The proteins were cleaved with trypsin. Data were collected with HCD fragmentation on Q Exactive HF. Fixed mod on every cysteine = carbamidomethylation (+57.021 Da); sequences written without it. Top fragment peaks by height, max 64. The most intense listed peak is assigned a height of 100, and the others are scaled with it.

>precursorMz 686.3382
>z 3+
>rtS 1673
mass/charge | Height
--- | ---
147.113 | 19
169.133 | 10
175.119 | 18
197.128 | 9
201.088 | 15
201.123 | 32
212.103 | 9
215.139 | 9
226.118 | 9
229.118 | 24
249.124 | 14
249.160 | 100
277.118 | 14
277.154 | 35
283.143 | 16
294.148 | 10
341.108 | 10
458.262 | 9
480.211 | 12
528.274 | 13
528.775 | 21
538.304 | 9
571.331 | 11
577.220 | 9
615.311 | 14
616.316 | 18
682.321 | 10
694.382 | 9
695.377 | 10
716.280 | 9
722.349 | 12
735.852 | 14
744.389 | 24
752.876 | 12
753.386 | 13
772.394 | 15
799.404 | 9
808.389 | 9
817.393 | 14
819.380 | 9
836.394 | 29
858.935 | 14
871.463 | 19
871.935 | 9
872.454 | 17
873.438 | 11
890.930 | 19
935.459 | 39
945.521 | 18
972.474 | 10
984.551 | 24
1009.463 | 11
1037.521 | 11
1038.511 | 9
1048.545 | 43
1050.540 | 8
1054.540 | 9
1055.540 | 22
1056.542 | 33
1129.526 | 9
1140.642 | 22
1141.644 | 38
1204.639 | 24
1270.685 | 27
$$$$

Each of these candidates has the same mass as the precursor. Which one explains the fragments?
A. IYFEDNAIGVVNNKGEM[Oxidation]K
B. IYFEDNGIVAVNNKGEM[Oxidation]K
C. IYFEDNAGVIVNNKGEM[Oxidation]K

C: IYFEDNAGVIVNNKGEM[Oxidation]K.

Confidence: secure, 99%
Assigned peaks:
  147.113 y(1)
  294.148 y(2)
  212.103 y(3)(2+)
  480.211 y(4)
  722.349 y(6)
  836.394 y(7)
  935.459 y(8)
  1048.545 y(9)
  1204.639 y(11)
  752.876 y(14)(2+)
  817.393 y(15)(2+)
  890.930 y(16)(2+)
  972.474 y(17)(2+)
  277.154 b(2)
  1009.463 b(9)
  277.118 y(2)-NH3
  772.394 y(7)-CH4SO
  871.463 y(8)-CH4SO
  984.551 y(9)-CH4SO
  1140.642 y(11)-CH4SO
  808.389 y(15)-H2O(2+)
  858.935 y(16)-CH4SO(2+)
  873.438 b(16)-H2O(2+)
  249.160 a(2)